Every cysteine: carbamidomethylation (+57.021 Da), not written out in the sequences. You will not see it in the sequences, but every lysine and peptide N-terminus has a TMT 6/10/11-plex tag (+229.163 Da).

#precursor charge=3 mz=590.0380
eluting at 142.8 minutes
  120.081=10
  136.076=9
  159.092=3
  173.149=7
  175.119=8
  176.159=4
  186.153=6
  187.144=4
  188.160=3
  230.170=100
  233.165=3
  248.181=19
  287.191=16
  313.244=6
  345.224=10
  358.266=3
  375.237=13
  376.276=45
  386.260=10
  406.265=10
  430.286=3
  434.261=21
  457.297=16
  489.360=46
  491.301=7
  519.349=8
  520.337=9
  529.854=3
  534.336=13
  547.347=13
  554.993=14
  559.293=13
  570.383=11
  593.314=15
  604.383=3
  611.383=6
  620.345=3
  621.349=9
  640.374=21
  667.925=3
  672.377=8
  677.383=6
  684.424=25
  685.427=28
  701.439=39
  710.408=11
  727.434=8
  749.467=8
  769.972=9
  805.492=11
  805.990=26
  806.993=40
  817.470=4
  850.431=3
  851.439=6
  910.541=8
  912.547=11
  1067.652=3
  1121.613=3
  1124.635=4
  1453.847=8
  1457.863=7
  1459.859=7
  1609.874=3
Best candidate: GFIYKPDLK, 99%
Modifications: only the fixed ones | Elemental formula: C77[13C]12H141N14[15N]3O19 | Calculated monoisotopic mass: 1767.0903 Da | Precursor mass error: +1.0 ppm | Explained intensity: 47% | Organism: Homo sapiens | Precursor neutral mass: 1767.092 Da
Peak annotations: 120.081: immonium F; 136.076: immonium Y; 230.170: whole tag; 287.191: b_1; 358.266: y_1-H2O; 376.276: y_1; 406.265: a_2; 434.261: b_2; 489.360: y_2; 519.349: a_3; 529.854: y_5 2+; 534.336: b_5 2+; 547.347: b_3; 604.383: y_3; 611.383: y_6 2+; 640.374: b_7 2+; 667.925: y_7 2+; 701.439: y_4; 710.408: b_4
Probable second peptide in the scan: GVAINMVTEEDK (3+), giving 386.260: b_2; 457.297: b_3; 491.301: y_2; 570.383: b_4; 620.345: y_3; 684.424: b_5; 850.431: y_5

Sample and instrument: Organism(s): Homo sapiens. The sample: material: lung tissue; clinical group: never-smoker lung adenocarcinoma without EGFR or ALK alteration; extract: tryptic peptides, high-pH reversed-phase fraction, global proteome; fraction: 12. The protease used was trypsin. Instrument: Q Exactive (fragmentation by HCD).